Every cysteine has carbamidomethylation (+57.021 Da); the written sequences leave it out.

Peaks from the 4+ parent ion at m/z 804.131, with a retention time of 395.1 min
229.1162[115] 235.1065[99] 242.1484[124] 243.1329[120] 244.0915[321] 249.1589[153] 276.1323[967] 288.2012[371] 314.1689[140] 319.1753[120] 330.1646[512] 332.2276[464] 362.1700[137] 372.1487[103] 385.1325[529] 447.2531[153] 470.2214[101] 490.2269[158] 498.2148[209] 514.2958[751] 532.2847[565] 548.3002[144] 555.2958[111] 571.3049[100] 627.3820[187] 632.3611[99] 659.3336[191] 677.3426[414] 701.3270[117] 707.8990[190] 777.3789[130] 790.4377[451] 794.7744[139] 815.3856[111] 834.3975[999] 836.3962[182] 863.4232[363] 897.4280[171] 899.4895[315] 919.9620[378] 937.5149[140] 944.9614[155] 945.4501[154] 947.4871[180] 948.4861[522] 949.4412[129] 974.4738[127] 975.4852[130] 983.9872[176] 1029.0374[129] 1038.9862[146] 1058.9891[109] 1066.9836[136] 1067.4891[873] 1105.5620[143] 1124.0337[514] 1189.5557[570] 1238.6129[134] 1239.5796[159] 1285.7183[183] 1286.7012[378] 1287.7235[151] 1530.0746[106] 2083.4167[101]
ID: AFGAGADFVMLGGMFAGHDQSGGELIETN[+0.9840]GKK (probable)
Modifications: deamidation on N29 | Intensity explained: 35% | Bonds covered: 11 of 31 | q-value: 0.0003 | Measured neutral mass: 3212.495 Da | Stretches of unproven order: A1-G3, A4-V9, G13-M14, F15-L25, G30-K32
Annotation:
- internal GAD, 244.0915
- b3, 276.1323
- y3, 332.2276
- internal DFV, 362.1700
- y4, 447.2531
- y5, 548.3002
- y6-H2O, 659.3336
- y6, 677.3426
- y7, 790.4377
- b9, 836.3962
- y18^2, 944.9614
- y20^2, 1038.9862
- y21-NH3^2, 1058.9891
- y21^2, 1067.4891
- y22^2, 1124.0337
- y23^2, 1189.5557

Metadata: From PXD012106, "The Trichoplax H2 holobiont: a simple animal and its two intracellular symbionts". The sample originates from Trichoplax sp. H2. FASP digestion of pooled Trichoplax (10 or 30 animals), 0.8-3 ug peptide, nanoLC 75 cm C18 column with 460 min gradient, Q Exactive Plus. Sample conditions: material: whole animals. Peptides were produced with trypsin as the protease. For these spectra the fragmentation method was HCD.